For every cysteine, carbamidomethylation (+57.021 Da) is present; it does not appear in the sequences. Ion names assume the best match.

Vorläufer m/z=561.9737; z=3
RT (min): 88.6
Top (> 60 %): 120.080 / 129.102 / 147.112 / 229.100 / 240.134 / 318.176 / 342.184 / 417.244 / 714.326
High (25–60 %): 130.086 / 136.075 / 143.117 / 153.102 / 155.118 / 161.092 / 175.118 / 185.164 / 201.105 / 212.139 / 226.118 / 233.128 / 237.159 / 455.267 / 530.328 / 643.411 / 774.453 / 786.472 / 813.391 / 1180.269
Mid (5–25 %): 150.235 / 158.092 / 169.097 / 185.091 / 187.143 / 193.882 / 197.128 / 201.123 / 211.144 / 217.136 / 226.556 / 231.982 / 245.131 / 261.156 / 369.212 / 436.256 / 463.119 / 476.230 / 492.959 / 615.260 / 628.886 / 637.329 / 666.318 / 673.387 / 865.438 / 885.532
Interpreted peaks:
y1-H2O 129.102
y1-NH3 130.086
y1 147.112
b2-NH3 237.159
y2 261.156
y3 318.176
internal PMI 342.184
b3 369.212
y4 417.244
y8^2 436.256
internal PMIL 455.267
y5 530.328
y6 643.411
b6 714.326
y7 774.453
b7 813.391
Peptide candidates: {"(+26)-VKDTEDVPMILVGNK": "85%"}
Mods: an acetaldehyde adduct on the N-terminus
Precursor mass error: +4.7 ppm
Intensity explained: 40%
Backbone bonds with an ion: 10 of 14
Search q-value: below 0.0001

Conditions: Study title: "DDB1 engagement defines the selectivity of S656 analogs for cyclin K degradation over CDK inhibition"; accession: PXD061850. Derived from Homo sapiens. The study characterises S656, a molecular glue degrader that drives CRL4-dependent degradation of cyclin K, found in a phenotypic screen of primary acute myeloid leukemia specimens. Whole-proteome mass spectrometry compared OCI-AML5 cells treated for 5 hours with 8 µM S656 or DMSO vehicle in biological triplicate. Experimental condition: strain: OCI-AML5; material: cells. Digestion was done with trypsin. Run on Q Exactive HF, fragmented with HCD.